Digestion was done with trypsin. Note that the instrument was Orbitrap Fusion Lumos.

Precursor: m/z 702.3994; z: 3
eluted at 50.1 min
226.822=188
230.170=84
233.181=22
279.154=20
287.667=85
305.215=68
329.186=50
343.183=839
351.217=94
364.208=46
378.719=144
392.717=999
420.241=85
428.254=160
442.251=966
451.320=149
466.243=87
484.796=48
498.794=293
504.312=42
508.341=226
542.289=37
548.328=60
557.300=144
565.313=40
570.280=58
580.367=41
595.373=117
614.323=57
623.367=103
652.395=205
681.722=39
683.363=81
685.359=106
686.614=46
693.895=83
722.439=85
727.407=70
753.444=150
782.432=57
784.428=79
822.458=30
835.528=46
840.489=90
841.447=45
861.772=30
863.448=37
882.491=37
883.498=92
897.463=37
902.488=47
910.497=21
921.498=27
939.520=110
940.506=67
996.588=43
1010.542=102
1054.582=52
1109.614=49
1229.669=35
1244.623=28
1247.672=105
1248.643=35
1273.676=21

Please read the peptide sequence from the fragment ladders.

The precursor has m/z 702.3994 and charge 3+, which gives a neutral mass of 2104.176 Da.

y fragments, read from the C-terminus, starting with one water and one proton (19.018):
y1 451.320: +432.302 = K(+304.21)
y2 508.341: +57.021 = G
y3 595.373: +87.032 = S
y4 652.395: +57.022 = G
y5 753.444: +101.049 = T
y6 882.491: +129.047 = E
y ion 1010.542: +128.051 = a gap, perhaps Q, or A + G
y ion 1109.614: +99.072 = V
Last y ion to MH+: 995.57 = a gap of unknown composition

b series (read from the N-terminus; start 1.007, a proton):
b1 420.241: +419.234 = D with the terminal +304.21
b2 557.300: +137.059 = H
b3 685.359: +128.059 = Q
b4 784.428: +99.069 = V
b5 883.498: +99.070 = V
b6 996.588: +113.090 = L/I

Sequence with mass gaps: (+304.21)-DHQVVLV(128.051 Da)ETGSGK(+304.21). I and L are not distinguished.

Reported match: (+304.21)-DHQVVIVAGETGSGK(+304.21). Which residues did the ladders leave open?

AG accounts for the 128.051 gap (calc. 128.059).
Calculated mass 2104.177 Da; observed 2104.176 Da.

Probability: 99%
Fragment annotation:
- 279.154: b2++
- 305.215: whole tag
- 343.183: b3++
- 392.717: b4++
- 420.241: b1
- 442.251: b5++
- 451.320: y1
- 498.794: b6++
- 508.341: y2
- 548.328: b7++
- 557.300: b2
- 595.373: y3
- 652.395: y4
- 685.359: b3
- 727.407: b11++
- 753.444: y5
- 784.428: b4
- 882.491: y6
- 883.498: b5
- 921.498: y7-H2O
- 996.588: b6
- 1010.542: y8
- 1109.614: y9